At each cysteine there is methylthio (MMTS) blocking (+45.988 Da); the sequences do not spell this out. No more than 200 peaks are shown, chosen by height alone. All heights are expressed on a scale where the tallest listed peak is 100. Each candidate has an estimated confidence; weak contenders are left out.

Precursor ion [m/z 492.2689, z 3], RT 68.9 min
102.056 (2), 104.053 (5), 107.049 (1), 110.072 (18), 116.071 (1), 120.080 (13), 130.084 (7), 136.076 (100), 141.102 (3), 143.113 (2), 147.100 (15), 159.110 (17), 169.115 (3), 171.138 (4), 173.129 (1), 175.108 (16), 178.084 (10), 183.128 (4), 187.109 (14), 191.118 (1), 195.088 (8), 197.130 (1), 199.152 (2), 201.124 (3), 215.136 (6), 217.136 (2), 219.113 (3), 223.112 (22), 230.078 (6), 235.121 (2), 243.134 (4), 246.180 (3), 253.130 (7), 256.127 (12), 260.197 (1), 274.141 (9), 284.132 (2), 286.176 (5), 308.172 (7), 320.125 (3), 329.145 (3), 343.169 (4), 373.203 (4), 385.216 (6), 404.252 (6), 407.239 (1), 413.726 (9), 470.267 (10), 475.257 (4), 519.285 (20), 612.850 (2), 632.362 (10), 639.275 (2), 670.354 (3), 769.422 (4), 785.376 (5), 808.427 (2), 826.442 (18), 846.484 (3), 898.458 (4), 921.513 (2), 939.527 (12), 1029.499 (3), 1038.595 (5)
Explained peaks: y2 246.180; y4 404.252; y6 632.362; y7 769.422; y7++ 385.216; y8 826.442; y8++ 413.726; y9 939.527; y9++ 470.267; y10 1038.595; y12++ 612.850; y6-NH3++ 308.172; y8-H2O 808.427; y9-H2O 921.513; b3-H2O 320.125; int TV-CO 173.129; int SV 187.109; int GH 195.088; int TV 201.124; int SSV-H2O 256.127; int SSV 274.141; int SVV 286.176; int VLGH 407.239; immonium H 110.072; immonium Y 136.076
Peptide: YSSVVLGHIN[+0.9840]GTVK
Confidence in the match: 99%
Mods: deamidation on N10; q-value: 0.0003; Precursor neutral mass: 1473.785 Da; Residues whose order the peaks leave open: Y1-S2, S3-V4, I9-N10, G11-T12, V13-K14

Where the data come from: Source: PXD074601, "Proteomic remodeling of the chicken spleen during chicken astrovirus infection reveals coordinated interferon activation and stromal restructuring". Sample source (organism): Gallus gallus. Experimental condition: strain: specific-pathogen-free White Leghorn; material: spleen; time: 4 days post-infection. Proteolytic enzyme: trypsin. Data were collected on Q Exactive.